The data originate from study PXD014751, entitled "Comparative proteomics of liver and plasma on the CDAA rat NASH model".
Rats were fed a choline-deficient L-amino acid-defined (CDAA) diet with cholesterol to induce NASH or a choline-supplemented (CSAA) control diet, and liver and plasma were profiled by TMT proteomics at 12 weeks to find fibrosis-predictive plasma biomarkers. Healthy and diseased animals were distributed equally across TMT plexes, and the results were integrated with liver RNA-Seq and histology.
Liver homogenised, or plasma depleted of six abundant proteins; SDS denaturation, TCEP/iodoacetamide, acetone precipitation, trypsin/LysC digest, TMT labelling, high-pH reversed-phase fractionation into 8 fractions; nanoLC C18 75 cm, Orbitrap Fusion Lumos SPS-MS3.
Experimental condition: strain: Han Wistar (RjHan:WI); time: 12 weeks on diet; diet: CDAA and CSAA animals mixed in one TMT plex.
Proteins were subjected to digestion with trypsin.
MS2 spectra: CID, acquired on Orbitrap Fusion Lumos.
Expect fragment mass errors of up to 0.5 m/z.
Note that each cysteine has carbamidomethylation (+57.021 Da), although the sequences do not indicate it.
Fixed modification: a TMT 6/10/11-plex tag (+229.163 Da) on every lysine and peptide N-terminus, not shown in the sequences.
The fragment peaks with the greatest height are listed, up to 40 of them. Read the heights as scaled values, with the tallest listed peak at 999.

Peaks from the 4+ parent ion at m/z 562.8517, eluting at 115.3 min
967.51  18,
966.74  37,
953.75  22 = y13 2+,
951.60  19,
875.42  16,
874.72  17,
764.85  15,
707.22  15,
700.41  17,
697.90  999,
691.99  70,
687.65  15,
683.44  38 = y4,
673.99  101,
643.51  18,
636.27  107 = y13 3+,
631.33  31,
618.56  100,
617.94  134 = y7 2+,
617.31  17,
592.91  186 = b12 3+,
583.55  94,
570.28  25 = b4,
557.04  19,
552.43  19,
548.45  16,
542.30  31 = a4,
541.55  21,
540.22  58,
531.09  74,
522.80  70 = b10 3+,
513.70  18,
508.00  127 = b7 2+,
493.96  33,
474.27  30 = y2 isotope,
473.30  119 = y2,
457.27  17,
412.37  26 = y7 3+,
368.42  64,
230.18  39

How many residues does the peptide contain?
14 residues long.

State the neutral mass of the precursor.
2247.378 Da, obtained as 4 × (m/z − 1.00728).

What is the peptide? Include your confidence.
#1 IGGLQCRPPKPLPK: 99%

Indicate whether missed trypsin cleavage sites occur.
No.